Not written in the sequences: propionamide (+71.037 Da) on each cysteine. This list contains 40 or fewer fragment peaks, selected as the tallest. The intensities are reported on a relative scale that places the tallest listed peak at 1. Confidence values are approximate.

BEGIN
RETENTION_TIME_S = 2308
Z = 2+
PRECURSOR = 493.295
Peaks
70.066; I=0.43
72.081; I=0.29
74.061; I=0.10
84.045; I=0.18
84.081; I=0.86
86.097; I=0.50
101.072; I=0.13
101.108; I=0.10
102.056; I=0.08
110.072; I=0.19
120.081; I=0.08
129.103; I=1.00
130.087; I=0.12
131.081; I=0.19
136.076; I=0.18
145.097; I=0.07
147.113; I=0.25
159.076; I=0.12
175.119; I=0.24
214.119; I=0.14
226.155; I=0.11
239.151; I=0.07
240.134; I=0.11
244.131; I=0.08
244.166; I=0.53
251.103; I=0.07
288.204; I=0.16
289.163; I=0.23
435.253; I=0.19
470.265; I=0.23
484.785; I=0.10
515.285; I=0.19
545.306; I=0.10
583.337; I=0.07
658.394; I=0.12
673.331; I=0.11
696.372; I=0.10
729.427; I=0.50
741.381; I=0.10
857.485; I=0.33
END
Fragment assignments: 175.119 [y1 +R], 288.204 [y2 +L], 545.306 [y4 +QE], 658.394 [y5 +I], 729.427 [y6 +A], 857.485 [y7 +Q], 239.151 [b2-H2O], 240.134 [b2-NH3], 101.108 [a1], 484.785 [precursor-NH3++], 84.045 [E-H2O immonium], 84.081 [K-NH3 immonium], 86.097 [L/I immonium], 101.072 [Q immonium], 102.056 [E immonium]
Likeliest peptide: KQAIQELR 99%
PTMs: none; Theoretical neutral mass: 984.5716 Da; Share of listed intensity explained: 41%; Cleavages seen: 6 of 7; From protein: Large ribosomal subunit protein mL38 (MRPL38, Q96DV4); Location: 107-114; Precursor neutral mass: 984.575 Da; Residues whose order the peaks leave open: Q5-E6

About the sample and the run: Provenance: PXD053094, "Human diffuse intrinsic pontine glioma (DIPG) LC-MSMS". The sample is from Homo sapiens. Sample details: material: anti-Flag immunoprecipitate from whole-cell lysate; extract: Flag affinity pull-down, SDS-PAGE gel bands. For digestion, trypsin was used. Acquisition details: instrument Q Exactive HF, fragmentation HCD.